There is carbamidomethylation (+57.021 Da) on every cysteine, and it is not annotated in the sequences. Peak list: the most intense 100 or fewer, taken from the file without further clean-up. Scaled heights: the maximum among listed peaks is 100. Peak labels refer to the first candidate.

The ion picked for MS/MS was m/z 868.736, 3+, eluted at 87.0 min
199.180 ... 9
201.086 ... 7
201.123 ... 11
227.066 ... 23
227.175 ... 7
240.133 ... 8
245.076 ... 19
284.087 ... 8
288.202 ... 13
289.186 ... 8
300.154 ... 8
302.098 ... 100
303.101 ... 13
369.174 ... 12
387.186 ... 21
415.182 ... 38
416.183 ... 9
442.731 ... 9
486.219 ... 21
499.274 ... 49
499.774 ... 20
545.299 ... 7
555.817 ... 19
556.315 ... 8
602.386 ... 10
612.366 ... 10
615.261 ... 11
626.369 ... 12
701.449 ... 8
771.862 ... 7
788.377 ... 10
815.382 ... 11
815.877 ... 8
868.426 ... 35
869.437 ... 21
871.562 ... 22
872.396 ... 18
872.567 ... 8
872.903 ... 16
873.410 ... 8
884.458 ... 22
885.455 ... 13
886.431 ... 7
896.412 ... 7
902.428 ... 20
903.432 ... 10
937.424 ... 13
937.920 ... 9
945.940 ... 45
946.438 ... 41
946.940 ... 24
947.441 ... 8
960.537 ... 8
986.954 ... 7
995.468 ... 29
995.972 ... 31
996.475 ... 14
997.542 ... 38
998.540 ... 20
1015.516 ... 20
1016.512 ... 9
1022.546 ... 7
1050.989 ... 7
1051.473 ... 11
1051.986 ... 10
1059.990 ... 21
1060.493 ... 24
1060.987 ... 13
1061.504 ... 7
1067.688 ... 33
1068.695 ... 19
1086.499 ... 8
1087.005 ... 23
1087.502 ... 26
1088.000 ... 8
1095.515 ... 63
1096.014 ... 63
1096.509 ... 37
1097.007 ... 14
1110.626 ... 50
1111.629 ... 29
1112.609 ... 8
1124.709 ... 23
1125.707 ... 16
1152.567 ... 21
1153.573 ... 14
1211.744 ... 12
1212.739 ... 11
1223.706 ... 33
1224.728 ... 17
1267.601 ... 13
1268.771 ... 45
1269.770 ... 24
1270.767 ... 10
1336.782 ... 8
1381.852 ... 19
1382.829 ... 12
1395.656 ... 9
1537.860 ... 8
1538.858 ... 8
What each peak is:
y2+ +LR	288.202
y4+ +QE	545.299
y6+ +NE	788.377
y7+ +N	902.428
y8+ +L	1015.516
y9+ +H	1152.567
y10+ +D	1267.601
y11+ +Q	1395.656
y12++ +F	771.862
y13++ +S	815.382
y14++ +N	872.396
y15++ +F	945.940
y16++ +V	995.468
y17++ +E	1059.990
y18++ +A	1095.515
b2+ +[+42.0106]-SD	245.076
b3+ +G	302.098
b4+ +I	415.182
b5+ +A	486.219
b6+ +E	615.261
y15-NH3++	937.424
y16-NH3++	986.954
y17-H2O++	1050.989
y17-NH3++	1051.473
y18-H2O++	1086.499
y18-NH3++	1087.005
b2-H2O+	227.066
b3-H2O+	284.087
a4+	387.186
internal AE	201.086
internal AEV	300.154
b3+ isotope	303.101
b4+ isotope	416.183
y13++ isotope	815.877
y14++ isotope	872.903
y14++ 2nd isotope	873.410
y7+ isotope	903.432
y15-NH3++ isotope	937.920
y15++ isotope	946.438
y15++ 2nd isotope	946.940
y15++ 3rd isotope	947.441
y16++ isotope	995.972
y16++ 2nd isotope	996.475
y8+ isotope	1016.512
y17++ isotope	1060.493
y17++ 2nd isotope	1060.987
y18-NH3++ isotope	1087.502
y18-NH3++ 2nd isotope	1088.000
y18++ isotope	1096.014
y18++ 2nd isotope	1096.509
y18++ 3rd isotope	1097.007
y9+ isotope	1153.573
Ranked matches:
  [+42.0106]-SDGIAEVFNSFQDHLNNEQELR - very strong
Elemental formula: C111H166N32O41; Matched intensity: 56%; Cleavages seen: 17 of 21; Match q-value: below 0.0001; Protein match: Translin (A0A7M7Q1V5); Position in protein: 2-23; Organism: Nasonia vitripennis; Precursor neutral mass: 2603.186 Da
Probable co-eluting peptide: RAEVGIGSNLLILGSGPVGLVTLVAAK, charge 3, m/z 868.86; its peaks: y3+ 289.186, y6+ 602.386, y7+ 701.449, y9+ 871.562, b9+ 884.458, b10+ 997.542, b11+ 1110.626, b12+ 1223.706, b13+ 1336.782, b16+ 1537.860

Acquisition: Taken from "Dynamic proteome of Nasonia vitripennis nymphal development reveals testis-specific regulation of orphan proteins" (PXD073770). Sample from Nasonia vitripennis. The digest was prepared with trypsin. Acquisition was done on Q Exactive HF.